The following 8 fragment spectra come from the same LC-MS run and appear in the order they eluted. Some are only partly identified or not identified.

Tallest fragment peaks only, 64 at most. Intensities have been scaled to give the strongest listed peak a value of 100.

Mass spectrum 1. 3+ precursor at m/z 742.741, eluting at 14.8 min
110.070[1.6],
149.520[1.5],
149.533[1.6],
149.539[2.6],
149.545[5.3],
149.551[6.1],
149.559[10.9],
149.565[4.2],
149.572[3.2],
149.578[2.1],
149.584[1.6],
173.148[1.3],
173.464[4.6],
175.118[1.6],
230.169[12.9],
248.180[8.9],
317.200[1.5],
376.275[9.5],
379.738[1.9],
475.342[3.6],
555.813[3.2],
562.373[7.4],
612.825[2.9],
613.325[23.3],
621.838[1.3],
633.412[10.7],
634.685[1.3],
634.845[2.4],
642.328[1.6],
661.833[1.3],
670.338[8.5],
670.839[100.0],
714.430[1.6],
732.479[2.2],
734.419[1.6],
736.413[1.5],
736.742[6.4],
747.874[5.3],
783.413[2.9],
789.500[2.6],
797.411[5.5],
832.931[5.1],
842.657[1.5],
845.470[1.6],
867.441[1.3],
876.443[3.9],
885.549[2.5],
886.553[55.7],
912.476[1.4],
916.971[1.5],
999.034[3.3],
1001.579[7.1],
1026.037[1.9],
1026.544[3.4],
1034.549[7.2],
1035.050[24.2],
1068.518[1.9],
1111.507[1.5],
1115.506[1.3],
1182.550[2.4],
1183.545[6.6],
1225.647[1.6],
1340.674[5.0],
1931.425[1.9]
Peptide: (tmt)-SYSK(tmt)E(cam)DDPGVASVK(tmt)
How sure: 0.60
Other possibilities: none found
Peaks accounted for:
230.17  whole tag
317.20  b1
376.28  y1
475.34  y2
555.81  b5++
562.37  y3
613.33  b6++
633.41  y4
661.83  b7-H2O++
670.84  b7++
732.48  y5
736.74  prec-H2O+++
747.87  b9++
789.50  y6
797.41  b10++
832.93  b11++
867.44  b12-H2O++
876.44  b12++
886.55  y7
916.97  b13-H2O++
1001.58  y8
1225.65  b6
1340.67  b7

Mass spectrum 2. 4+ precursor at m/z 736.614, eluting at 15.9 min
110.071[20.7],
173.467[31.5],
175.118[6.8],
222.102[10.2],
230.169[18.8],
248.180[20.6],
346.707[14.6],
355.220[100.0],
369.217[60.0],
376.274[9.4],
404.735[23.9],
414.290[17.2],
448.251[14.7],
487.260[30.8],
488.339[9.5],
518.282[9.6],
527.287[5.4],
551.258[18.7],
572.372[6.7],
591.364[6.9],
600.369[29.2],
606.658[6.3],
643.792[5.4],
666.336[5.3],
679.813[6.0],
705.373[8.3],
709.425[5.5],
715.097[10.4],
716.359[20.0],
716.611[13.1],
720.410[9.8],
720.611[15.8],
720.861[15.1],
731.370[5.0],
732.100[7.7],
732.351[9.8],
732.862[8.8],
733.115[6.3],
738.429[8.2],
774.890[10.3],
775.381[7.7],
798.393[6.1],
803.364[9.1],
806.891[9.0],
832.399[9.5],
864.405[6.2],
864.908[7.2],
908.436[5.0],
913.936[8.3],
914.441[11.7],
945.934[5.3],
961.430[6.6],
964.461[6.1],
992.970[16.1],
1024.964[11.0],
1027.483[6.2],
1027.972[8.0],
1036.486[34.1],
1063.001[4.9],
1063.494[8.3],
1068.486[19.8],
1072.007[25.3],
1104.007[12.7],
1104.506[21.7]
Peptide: (tmt)-LAWHASGTYDK(tmt)ETGTGGSN(deam)GATM(ox)R
How sure: 0.80
Other possibilities: none found
Peaks accounted for:
110.07  imm(H)
175.12  y1
230.17  whole tag
369.22  b4++
404.74  b5++
414.29  b2
448.25  b6++
487.26  y5-CH4SO
518.28  b8-H2O++
527.29  b8++
551.26  y5
572.37  a3
600.37  b3
606.66  b12+++
666.34  b10++
720.61  prec-CH4SO++++
720.86  prec-CH4SO++++ 13C
732.35  prec-NH3++++
774.89  y14-CH4SO++
798.39  b19+++
803.36  y9-CH4SO
806.89  y14++
832.40  y15-CH4SO++
864.41  y15++
864.91  y15++ 13C
913.94  y16-CH4SO++
914.44  y16-CH4SO++ 13C
945.93  y16++
961.43  y11-CH4SO
992.97  y18-CH4SO++
1024.96  y18++
1036.49  y19-CH4SO++
1068.49  y19++
1072.01  y20-CH4SO++
1104.01  y20++
1104.51  y20++ 13C

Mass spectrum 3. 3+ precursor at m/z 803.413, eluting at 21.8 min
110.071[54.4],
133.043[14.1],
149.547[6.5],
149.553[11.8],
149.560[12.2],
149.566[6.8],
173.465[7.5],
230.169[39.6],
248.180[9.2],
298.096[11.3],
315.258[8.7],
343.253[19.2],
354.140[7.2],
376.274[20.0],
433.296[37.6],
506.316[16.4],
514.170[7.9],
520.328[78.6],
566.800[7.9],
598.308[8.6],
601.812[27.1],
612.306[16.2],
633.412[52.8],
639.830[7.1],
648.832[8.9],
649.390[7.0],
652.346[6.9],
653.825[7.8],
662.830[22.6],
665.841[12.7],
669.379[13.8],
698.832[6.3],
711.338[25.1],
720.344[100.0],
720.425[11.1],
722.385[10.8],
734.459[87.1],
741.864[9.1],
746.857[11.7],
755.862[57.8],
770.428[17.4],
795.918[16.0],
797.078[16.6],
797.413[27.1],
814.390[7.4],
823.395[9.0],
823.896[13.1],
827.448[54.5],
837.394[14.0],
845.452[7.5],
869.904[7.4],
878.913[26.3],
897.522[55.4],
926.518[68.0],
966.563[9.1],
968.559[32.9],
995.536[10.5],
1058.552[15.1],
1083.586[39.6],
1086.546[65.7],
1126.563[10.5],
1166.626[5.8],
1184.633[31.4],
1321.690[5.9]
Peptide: (tmt)-IYYTGVC(cam)HTDAYTLSGK(tmt) selected as M+1
How sure: 0.99
Other possibilities: none found
Theoretical neutral mass: 2406.2295 Da
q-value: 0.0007
Peaks accounted for:
110.07  imm(H)
133.04  imm(C(cam))
230.17  whole tag
298.10  internal-C(cam)H
315.26  a1
343.25  b1
354.14  internal-HTD
376.27  y1
433.30  y2
506.32  b2
514.17  internal-C(cam)HTD
520.33  y3
612.31  b8++
633.41  y4
652.35  y10-H2O++
653.83  b9-H2O++
662.83  b9++
669.38  b3
711.34  b10-H2O++
720.34  b10++
734.46  y5
746.86  b11-H2O++
755.86  b11++
770.43  b4
797.08  prec-H2O+++
797.41  prec-NH3+++
827.45  b5
837.39  b12++
878.91  b13-H2O++
897.52  y6
926.52  b6
968.56  y7
1058.55  a7
1083.59  y8
1086.55  b7
1166.63  y9-H2O
1184.63  y9
1321.69  y10

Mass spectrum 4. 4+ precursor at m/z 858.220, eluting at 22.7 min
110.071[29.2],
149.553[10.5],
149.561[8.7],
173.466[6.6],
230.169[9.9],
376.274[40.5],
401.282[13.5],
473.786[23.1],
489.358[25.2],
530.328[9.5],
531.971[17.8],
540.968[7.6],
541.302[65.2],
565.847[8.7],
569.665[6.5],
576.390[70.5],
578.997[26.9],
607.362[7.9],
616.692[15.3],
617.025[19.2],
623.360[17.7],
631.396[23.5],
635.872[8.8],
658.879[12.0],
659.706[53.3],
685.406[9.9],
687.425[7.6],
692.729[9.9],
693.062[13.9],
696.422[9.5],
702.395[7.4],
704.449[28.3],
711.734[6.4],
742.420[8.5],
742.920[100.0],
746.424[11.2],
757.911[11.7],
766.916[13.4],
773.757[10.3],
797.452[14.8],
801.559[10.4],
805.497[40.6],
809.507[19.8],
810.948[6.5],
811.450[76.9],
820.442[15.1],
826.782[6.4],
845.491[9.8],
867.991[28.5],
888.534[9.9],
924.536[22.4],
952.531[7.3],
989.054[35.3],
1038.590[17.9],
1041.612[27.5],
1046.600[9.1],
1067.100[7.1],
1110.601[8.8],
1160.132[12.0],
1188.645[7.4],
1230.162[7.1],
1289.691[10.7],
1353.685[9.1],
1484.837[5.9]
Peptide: (tmt)-K(tmt)LTPGEEGVDHIIEVGGEGTM(ox)TQSLK(tmt) selected as M+1
How sure: 0.99
Other possibilities: none found
Theoretical neutral mass: 3427.8477 Da
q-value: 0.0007
Peaks accounted for:
110.07  imm(H)
230.17  whole tag
376.27  y1
401.28  b3++
489.36  y2
541.30  b11+++
576.39  y3
579.00  b12+++
607.36  b7++
616.69  b13+++
617.03  b13+++ 13C
635.87  b8++
659.71  b14+++
685.41  b9++
687.43  y4-NH3
692.73  b15+++
693.06  b15+++ 13C
704.45  y4
711.73  b16+++
742.92  b10++
773.76  b18+++
801.56  b3
805.50  y5
811.45  b11++
867.99  b12++
888.53  y6-CH4SO
924.54  b13++
952.53  y6
989.05  b14++
1038.59  b15++
1046.60  y8-CH4SO
1067.10  b16++
1110.60  y8
1160.13  b18++
1188.65  b19++
1230.16  b20-H2O++
1289.69  y11-CH4SO
1353.69  y11
1484.84  b10

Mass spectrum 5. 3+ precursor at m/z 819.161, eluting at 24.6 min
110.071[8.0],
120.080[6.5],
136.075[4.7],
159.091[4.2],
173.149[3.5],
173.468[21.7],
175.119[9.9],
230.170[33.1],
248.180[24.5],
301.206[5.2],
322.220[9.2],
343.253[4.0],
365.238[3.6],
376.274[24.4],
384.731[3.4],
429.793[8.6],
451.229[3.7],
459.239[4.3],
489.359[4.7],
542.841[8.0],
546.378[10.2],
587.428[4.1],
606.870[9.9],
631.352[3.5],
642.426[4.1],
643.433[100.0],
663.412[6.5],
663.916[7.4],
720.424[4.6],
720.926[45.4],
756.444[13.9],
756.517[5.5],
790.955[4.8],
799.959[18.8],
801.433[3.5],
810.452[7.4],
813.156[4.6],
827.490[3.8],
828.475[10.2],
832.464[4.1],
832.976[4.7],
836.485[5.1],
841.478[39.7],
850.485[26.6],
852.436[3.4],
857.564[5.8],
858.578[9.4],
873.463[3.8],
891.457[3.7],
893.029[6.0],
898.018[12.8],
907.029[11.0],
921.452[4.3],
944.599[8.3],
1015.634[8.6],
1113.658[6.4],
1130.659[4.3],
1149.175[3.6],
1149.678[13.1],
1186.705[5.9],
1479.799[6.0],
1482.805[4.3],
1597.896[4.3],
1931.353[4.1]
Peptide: (tmt)-ASLK(tmt)PEQLDASTIPGLK(tmt)
How sure: 0.99
Other possibilities: none found
Theoretical neutral mass: 2454.4666 Da
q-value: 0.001
Peaks accounted for:
230.17  whole tag
301.21  b1
322.22  y4++
376.27  y1
429.79  b4++
489.36  y2
542.84  b6++
546.38  y3
606.87  b7++
643.43  y4
663.41  b8++
663.92  b8++ 13C
720.93  b9++
756.44  b10++
756.52  y5
790.96  b11-H2O++
799.96  b11++
813.16  prec-H2O+++
841.48  b12-H2O++
850.49  b12++
857.56  y6
858.58  b4
898.02  b13-H2O++
907.03  b13++
944.60  y7
1015.63  y8
1130.66  y9
1597.90  y13

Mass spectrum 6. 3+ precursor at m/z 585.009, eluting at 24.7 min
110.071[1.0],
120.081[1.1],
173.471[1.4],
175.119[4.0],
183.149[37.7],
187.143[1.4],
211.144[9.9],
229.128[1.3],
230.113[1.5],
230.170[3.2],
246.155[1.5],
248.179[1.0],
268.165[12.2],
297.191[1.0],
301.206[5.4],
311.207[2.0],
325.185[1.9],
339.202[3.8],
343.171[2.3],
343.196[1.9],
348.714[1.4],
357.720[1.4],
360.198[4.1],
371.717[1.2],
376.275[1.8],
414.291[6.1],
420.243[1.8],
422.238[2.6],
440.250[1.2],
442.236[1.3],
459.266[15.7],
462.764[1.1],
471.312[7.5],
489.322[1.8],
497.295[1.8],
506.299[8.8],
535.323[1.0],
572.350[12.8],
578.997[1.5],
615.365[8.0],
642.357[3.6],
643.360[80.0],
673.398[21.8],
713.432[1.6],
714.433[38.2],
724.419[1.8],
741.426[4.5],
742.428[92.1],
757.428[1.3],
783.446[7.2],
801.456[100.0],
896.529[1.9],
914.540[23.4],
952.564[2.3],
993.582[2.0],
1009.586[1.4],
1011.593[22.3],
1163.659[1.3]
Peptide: (tmt)-ALGN(deam)GVPIGATIVNAR
How sure: 0.95
Other possibilities: none found
Theoretical neutral mass: 1752.0097 Da
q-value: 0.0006
Peaks accounted for:
175.12  y1
183.15  internal-PI-CO
211.14  internal-PI
229.13  y2-NH3
230.11  internal-GAT
230.17  whole tag
246.16  y2
268.17  internal-PIG
301.21  b1
339.20  internal-PIGA
343.17  y3-NH3
343.20  internal-IGAT
360.20  y3
414.29  b2
440.25  internal-PIGAT
442.24  y4-NH3
459.27  y4
471.31  b3
497.30  y10-H2O++
506.30  y10++
572.35  y5
615.37  a5
643.36  b5
673.40  y6
714.43  a6
724.42  b6-H2O
742.43  b6
783.45  y8-H2O
801.46  y8
896.53  y9-H2O
914.54  y9
952.56  b8
993.58  y10-H2O
1009.59  b9
1011.59  y10
1163.66  b11-H2O

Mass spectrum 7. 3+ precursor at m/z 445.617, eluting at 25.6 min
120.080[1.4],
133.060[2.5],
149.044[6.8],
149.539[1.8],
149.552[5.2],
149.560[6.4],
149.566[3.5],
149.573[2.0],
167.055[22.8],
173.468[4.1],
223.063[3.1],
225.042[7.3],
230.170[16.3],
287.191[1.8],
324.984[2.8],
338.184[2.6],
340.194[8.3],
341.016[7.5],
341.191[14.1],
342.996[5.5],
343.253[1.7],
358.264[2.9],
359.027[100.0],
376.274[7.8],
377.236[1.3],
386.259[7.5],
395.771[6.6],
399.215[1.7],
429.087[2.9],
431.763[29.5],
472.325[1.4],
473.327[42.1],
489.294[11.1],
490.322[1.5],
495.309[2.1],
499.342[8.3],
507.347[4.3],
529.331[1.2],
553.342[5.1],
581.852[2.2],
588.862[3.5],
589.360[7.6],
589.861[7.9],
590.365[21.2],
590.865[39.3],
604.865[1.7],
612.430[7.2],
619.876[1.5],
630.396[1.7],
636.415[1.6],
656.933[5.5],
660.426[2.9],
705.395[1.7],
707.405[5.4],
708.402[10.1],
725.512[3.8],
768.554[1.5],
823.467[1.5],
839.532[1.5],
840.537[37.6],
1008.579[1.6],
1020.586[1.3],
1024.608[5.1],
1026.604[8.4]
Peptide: (tmt)-GVILLDPK(tmt) plus a sodium ion in place of a proton (+21.982 Da), site not determined
How sure: 0.40
Other possibilities: none found
Peaks accounted for:
230.17  whole tag
287.19  b1
358.26  a2
376.27  y1
386.26  b2
473.33  y2
499.34  b3
612.43  b4
725.51  b5

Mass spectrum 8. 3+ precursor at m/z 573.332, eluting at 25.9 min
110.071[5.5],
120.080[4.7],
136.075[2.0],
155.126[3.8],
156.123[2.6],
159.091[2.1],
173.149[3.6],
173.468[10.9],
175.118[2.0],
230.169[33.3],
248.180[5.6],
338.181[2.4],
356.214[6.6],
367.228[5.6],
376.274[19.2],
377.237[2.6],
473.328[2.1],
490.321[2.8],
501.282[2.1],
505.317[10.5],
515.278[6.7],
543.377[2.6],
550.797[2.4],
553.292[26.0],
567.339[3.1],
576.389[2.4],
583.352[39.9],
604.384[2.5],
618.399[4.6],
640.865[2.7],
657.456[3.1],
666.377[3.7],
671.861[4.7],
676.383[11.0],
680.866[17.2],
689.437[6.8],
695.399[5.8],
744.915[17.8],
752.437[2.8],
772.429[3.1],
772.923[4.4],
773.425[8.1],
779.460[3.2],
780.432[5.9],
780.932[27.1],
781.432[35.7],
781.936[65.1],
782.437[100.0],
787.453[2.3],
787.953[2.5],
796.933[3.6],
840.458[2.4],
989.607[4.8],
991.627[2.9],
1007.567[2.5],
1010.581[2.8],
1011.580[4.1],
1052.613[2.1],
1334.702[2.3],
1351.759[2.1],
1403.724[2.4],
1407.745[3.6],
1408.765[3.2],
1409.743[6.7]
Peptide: (tmt)-HADILVEALEK(tmt) + a sodium ion in place of a proton (+21.982 Da) (site open)
How sure: 0.90
Other possibilities: none found
Peaks accounted for:
110.07  imm(H)
230.17  whole tag
367.23  b1
376.27  y1
505.32  y2
515.28  b7++
550.80  b8++
553.29  b3
583.35  y8++
618.40  y3
640.87  y9++
666.38  b4
671.86  b10++
676.38  y10++
689.44  y4
779.46  b5
840.46  y5
1052.61  y7
1351.76  y10

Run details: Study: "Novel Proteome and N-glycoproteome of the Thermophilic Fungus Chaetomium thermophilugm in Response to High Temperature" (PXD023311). Sample source (organism): Thermochaetoides thermophila. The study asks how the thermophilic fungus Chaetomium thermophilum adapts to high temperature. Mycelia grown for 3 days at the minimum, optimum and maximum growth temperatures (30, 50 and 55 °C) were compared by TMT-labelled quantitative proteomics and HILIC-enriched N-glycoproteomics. Recorded for this sample: strain: CGMCC 3.17990; material: mycelium; medium: CCM medium; time: 3 days growth; temperature: 30, 50 and 55 °C mixed in one TMT set; fraction: 14. Protein digestion was performed with trypsin. The peptide ions were fragmented by HCD; the mass spectrometer was Q Exactive Plus.